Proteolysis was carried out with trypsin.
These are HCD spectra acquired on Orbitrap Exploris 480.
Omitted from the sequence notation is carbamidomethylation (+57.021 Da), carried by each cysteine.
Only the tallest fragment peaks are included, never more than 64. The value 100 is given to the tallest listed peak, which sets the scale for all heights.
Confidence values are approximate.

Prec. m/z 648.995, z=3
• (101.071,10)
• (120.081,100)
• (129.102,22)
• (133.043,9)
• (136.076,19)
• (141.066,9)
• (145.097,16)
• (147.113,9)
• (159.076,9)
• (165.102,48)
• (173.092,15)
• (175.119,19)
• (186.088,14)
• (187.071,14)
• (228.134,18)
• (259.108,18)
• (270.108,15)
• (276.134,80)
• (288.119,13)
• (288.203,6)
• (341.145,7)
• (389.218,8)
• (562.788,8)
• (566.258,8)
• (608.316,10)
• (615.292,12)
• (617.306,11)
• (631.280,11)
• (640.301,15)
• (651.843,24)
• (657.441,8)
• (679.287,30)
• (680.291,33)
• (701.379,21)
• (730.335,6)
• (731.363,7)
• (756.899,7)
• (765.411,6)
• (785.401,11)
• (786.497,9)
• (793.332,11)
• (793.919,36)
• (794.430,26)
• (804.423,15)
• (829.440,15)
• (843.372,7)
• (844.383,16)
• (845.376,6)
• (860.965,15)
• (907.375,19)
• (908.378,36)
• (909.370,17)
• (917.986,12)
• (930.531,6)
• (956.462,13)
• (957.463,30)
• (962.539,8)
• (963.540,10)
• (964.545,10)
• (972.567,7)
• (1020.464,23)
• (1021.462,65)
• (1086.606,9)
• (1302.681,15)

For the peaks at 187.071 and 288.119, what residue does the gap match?
A difference of 101.048 is observed; it matches threonine (T), residue mass 101.048.

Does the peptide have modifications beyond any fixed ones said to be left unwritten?
The answer is no.

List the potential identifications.
1. ADTAGQVSENWEQLKLR - 99%

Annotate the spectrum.
m/z 793.919: y13++
m/z 651.843: y10++
m/z 701.379: y11++
m/z 175.119: y1
m/z 270.108: b3-H2O
m/z 829.440: y14++
m/z 1302.681: y10
m/z 187.071: b2
m/z 288.119: b3
m/z 785.401: y13-NH3++
m/z 101.071: immonium Q
m/z 1086.606: y8
m/z 159.076: a2
m/z 657.441: y5
m/z 756.899: y12-NH3++
m/z 972.567: y7
m/z 341.145: b4-H2O
m/z 730.335: b8
m/z 288.203: y2
m/z 765.411: y12++
Likely co-fragmented peptide: FQLNNPMM[Oxidation]ER (2+, m/z 648.30): b2 276.134, b3 389.218, b5 617.306, y5 679.287, y6 793.332, y7 907.375, y8 1020.464